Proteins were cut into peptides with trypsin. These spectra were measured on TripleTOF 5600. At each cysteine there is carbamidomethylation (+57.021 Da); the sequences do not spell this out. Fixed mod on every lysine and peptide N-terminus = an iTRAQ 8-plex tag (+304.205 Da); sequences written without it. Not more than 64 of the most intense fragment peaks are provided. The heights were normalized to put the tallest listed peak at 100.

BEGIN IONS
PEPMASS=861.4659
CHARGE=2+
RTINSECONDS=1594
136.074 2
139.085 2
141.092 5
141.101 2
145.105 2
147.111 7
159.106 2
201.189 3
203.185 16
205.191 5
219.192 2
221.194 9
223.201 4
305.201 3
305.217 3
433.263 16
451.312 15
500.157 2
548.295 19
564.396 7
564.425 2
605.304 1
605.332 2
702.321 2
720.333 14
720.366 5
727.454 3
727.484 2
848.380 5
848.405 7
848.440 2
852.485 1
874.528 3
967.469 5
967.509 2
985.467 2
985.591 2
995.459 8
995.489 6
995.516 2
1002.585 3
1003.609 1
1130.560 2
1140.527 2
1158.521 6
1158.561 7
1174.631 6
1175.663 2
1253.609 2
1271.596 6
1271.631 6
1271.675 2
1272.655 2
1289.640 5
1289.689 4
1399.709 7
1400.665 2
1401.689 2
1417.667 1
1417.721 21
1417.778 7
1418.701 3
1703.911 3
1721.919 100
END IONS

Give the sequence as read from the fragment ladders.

Neutral precursor mass: 1720.917 Da, from m/z 861.4659 at charge 2+.

y ladder as read from the C-terminus, with water plus a proton (19.018) as the base:
y1 451.312: +432.294 = K(+304.21)
y2 564.396: +113.084 = L/I
y3 727.454: +163.058 = Y
y4 874.528: +147.074 = F
y5 1002.585: +128.057 = Q
y7 1174.631: +172.046 = a mass that would fit D + G
Gap between the last y ion and the whole peptide (MH+): 547.29 = a mass that would fit D + Q, or E + N, or G + W, after taking off the terminal +304.21

Start at 1.007 (a proton) and follow the b series from the N-terminus:
b1 433.263: +432.256 = Q with the terminal +304.21
b2 548.295: +115.032 = D
b3 605.332: +57.037 = G
b5 848.405: +243.073 = a mass that would fit D + Q, or E + N
b6 995.459: +147.054 = F
b7 1158.521: +163.062 = Y
Interval from the last b ion to the full peptide (MH+ less H2O): 545.39 = a mass that would fit K(+304.21) + L/I

b 605.332 plus y 1002.585 differs from the neutral mass plus two protons by 115.01 = D

Calculated mass 1720.925 Da; matched peptide QDGDQFYIK. The masses do not tell L from I, so that choice is not read from the ladders.

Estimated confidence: high, 99%
Assignments:
- y(1), 451.31
- y(2), 564.40
- y(3), 727.45
- y(4), 874.53
- y(5), 1002.59
- y(7), 1174.63
- y(8), 1289.69
- b(1), 433.26
- b(2), 548.30
- b(3), 605.33
- b(4), 720.33
- b(5), 848.41
- b(6), 995.46
- b(7), 1158.52
- b(8), 1271.63
- y(8)-H2O, 1271.68
- y(8)-NH3, 1272.66
- b(4)-H2O, 702.32
- b(7)-H2O, 1140.53
- b(8)-H2O, 1253.61
- a(6), 967.47
- p, 1721.92
- imm Y, 136.07